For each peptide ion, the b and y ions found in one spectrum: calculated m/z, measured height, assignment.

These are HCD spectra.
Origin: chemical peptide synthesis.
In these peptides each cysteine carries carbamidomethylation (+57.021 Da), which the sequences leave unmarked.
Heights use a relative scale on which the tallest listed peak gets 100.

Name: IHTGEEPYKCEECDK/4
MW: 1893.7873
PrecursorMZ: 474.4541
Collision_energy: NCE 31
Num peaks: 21
147.113 10 y1+
251.150 44 b2+
262.140 7 y2+
269.635 6 b5++
334.156 2 b6++
352.198 11 b3+
409.219 10 b4+
410.171 48 y9+++
420.647 1 y6++
422.170 21 y3+
484.694 23 y7++
538.262 56 b5+
551.213 12 y4+
566.226 36 y8++
614.752 100 y9++
667.305 14 b6+
679.274 2 y10++
680.256 8 y5+
840.286 29 y6+
968.381 19 y7+
1131.445 7 y8+

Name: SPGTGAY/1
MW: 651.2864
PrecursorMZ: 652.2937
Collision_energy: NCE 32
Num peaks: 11
182.081 6 y1+
185.092 26 b2+
242.114 19 b3+
253.118 9 y2+
310.140 10 y3+
343.161 66 b4+
400.183 42 b5+
411.187 20 y4+
468.209 7 y5+
471.220 100 b6+
565.262 67 y6+

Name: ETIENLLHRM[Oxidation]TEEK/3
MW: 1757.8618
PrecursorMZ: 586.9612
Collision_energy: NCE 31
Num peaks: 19
147.113 14 y1+
203.103 13 y3++
231.098 10 b2+
276.155 15 y2+
405.198 8 y3+
473.724 17 y7++
530.266 20 y8++
586.808 100 y9++
627.319 4 b10++
643.830 53 y10++
677.843 2 b11++
700.351 14 b6+
708.351 90 y11++
764.893 62 y12++
806.885 7 b13++
809.382 2 y6+
815.417 13 y13++
946.441 4 y7+
1059.525 2 y8+

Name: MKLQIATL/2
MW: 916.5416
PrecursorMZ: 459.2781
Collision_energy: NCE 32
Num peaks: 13
132.102 80 y1+
233.150 100 y2+
251.146 1 b4++
260.143 21 b2+
304.187 5 y3+
307.688 2 b5++
373.227 13 b3+
393.731 2 b7++
417.271 2 y4+
501.285 21 b4+
614.369 18 b5+
658.413 4 y6+
685.407 18 b6+

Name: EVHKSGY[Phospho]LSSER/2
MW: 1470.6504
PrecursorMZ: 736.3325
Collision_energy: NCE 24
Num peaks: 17
175.119 8 y1+
366.177 37 b3+
391.194 5 y3+
478.226 3 y4+
494.272 29 b4+
553.748 8 y9++
581.304 10 b5+
591.310 4 y5+
622.277 100 y10++
638.326 3 b6+
671.811 23 y11++
834.339 4 y6+
881.355 3 b7+
891.361 23 y7+
978.393 81 y8+
1106.488 29 y9+
1297.546 5 b11+

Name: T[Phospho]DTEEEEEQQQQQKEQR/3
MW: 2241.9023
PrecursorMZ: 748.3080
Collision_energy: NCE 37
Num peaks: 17
175.119 51 y1+
303.178 97 y2+
432.220 76 y3+
536.778 18 y8++
560.315 69 y4+
600.808 18 y9++
665.329 45 y10++
688.374 97 y5+
729.850 55 y11++
794.372 53 y12++
816.432 96 y6+
858.893 70 y13++
923.414 26 y14++
944.491 100 y7+
1072.549 50 y8+
1200.608 20 y9+
1329.651 10 y10+

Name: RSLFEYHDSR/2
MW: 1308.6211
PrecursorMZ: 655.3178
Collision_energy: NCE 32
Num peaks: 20
175.119 9 y1+
244.140 2 b2+
262.151 100 y2+
377.178 2 y3+
467.233 1 b7++
504.293 1 b4+
514.237 1 y4+
524.746 5 b8++
568.262 2 b9++
577.267 1 y9++
633.336 8 b5+
677.300 5 y5+
796.399 5 b6+
806.343 2 y6+
933.458 3 b7+
953.411 2 y7+
1048.485 56 b8+
1066.495 2 y8+
1135.517 3 b9+
1153.527 8 y9+

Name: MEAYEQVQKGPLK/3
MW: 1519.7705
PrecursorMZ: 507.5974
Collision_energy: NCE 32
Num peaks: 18
147.113 66 y1+
260.197 6 y2+
261.090 64 b2+
332.127 20 b3+
357.250 15 y3+
414.271 56 y4+
449.279 10 y8++
495.191 3 b4+
513.801 31 y9++
542.366 30 y5+
595.332 48 y10++
630.851 100 y11++
670.425 42 y6+
695.372 56 y12++
769.493 43 y7+
897.552 31 y8+
1026.594 32 y9+
1189.658 6 y10+

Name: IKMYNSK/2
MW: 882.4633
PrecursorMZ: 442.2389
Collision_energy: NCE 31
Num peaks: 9
147.113 15 y1+
234.145 12 y2+
242.186 8 b2+
348.188 20 y3+
373.227 4 b3+
385.697 34 y6++
511.251 24 y4+
642.292 100 y5+
770.387 34 y6+

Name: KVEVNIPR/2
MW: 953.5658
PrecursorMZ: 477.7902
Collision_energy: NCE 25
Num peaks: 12
175.119 3 y1+
228.171 19 b2+
272.172 13 y2+
357.213 9 b3+
385.256 4 y3+
413.743 2 y7++
456.282 6 b4+
499.299 21 y4+
598.367 25 y5+
683.409 4 b6+
727.410 100 y6+
826.478 67 y7+

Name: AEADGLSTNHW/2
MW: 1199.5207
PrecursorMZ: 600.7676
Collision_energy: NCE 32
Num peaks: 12
201.087 100 b2+
205.097 6 y1+
272.124 14 b3+
342.156 37 y2+
387.151 5 b4+
456.199 16 y3+
557.247 14 y4+
644.279 67 y5+
757.363 13 y6+
814.384 45 y7+
929.411 31 y8+
1000.448 53 y9+

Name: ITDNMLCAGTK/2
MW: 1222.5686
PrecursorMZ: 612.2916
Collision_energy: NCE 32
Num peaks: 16
147.113 11 y1+
215.139 45 b2+
248.160 7 y2+
305.182 25 y3+
330.166 5 b3+
376.219 32 y4+
444.209 7 b4+
447.712 1 y8++
536.250 73 y5+
555.750 3 y10++
575.249 10 b5+
649.334 78 y6+
780.374 32 y7+
894.417 43 y8+
1009.444 100 y9+
1110.492 69 y10+